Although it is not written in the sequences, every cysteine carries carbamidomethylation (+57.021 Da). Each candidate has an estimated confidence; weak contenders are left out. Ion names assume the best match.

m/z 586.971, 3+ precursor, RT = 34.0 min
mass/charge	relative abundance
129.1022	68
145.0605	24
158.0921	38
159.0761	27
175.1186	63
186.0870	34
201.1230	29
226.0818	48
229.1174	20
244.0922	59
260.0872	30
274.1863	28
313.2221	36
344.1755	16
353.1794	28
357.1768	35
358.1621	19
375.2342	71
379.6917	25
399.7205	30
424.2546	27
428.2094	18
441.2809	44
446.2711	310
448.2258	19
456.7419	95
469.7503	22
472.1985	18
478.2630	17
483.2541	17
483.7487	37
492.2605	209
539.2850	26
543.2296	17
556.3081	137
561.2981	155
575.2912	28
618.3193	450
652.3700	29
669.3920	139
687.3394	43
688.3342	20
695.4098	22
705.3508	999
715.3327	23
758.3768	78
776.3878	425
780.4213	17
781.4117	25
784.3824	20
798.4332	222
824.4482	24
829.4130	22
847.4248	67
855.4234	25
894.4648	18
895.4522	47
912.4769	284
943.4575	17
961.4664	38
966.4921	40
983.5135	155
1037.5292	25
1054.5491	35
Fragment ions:
- 175.12: y1
- 274.19: y2
- 375.23: y3
- 446.27: y4
- 561.30: y5
- 618.32: y6
- 705.35: y7
- 353.18: y7²⁺
- 776.39: y8
- 847.42: y9
- 961.47: y10
- 313.22: b3
- 441.28: b4
- 556.31: b5
- 669.39: b6
- 798.43: b7
- 399.72: b7²⁺
- 912.48: b8
- 456.74: b8²⁺
- 983.51: b9
- 492.26: b9²⁺
- 1054.55: b10
- 158.09: y1-NH3
- 687.34: y7-H2O
- 344.18: y7-H2O²⁺
- 758.38: y8-H2O
- 379.69: y8-H2O²⁺
- 829.41: y9-H2O
- 943.46: y10-H2O
- 715.33: y14-NH3²⁺
- 424.25: b4-NH3
- 539.29: b5-NH3
- 652.37: b6-NH3
- 780.42: b7-H2O
- 781.41: b7-NH3
- 894.46: b8-H2O
- 895.45: b8-NH3
- 448.23: b8-NH3²⁺
- 966.49: b9-NH3
- 483.25: b9-H2O²⁺
- 483.75: b9-NH3²⁺
- 1037.53: b10-NH3
- 784.38: b16-NH3²⁺
- 145.06: internal SG
- 159.08: internal AS
- 186.09: internal NA
- 201.12: internal TV
- 229.12: internal DL
- 244.09: internal QD
- 260.09: internal SGD
- 357.18: internal LQD
- 358.16: internal DLE
Candidate: KALQDLENAASGDATVR
Chance of being right: 0.99
Molecular formula: C72H123N23O28
Calculated mass: 1757.8908 Da
Intensity explained: 94%
Cleavages seen: 14 of 16
Organism: Homo sapiens
Neutral mass: 1757.891 Da
Residues the ladder does not order: K1-L3

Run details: The sample originates from Homo sapiens. Dissociation method: HCD.